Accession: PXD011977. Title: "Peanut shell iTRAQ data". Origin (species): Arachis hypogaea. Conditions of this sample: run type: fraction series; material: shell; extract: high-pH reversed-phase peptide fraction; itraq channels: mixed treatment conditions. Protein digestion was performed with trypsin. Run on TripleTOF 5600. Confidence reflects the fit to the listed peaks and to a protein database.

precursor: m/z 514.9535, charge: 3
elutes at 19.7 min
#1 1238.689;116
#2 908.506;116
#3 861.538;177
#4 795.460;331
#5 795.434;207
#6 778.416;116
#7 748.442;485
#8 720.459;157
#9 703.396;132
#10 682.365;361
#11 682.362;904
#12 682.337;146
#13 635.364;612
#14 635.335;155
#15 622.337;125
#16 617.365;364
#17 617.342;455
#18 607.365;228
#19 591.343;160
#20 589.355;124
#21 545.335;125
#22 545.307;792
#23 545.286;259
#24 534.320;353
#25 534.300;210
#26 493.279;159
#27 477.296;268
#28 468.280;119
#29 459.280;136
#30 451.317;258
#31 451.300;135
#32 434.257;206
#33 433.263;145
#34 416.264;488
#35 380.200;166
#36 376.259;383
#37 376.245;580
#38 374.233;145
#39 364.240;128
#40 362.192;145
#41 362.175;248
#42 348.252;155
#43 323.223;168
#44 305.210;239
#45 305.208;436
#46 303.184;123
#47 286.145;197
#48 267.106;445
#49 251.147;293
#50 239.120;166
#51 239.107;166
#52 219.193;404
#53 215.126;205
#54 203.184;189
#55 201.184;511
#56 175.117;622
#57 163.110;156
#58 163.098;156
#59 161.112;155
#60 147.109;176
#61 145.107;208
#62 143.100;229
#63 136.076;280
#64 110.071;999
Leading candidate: [+304.2054]-ATGTLLHELQR [99%]
Formula: C60[13C]7H115N20[15N]O20
Mass error: -28.9 ppm
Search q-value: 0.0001
Measured neutral mass: 1541.839 Da
Labelled peaks:
| m/z | ion |
|---|---|
| 110.071 | imm. H |
| 175.117 | y(1) |
| 251.147 | internal LH |
| 267.106 | internal HE |
| 305.210 | intact tag |
| 348.252 | a(1) |
| 376.245 | b(1) |
| 416.264 | y(3) |
| 459.280 | b(2)-H2O |
| 477.296 | b(2) |
| 493.279 | internal LLHE |
| 534.320 | b(3) |
| 545.307 | y(4) |
| 617.365 | b(4)-H2O |
| 635.364 | b(4) |
| 682.362 | y(5) |
| 720.459 | a(5) |
| 748.442 | b(5) |
| 778.416 | y(6)-NH3 |
| 795.460 | y(6) |
| 861.538 | b(6) |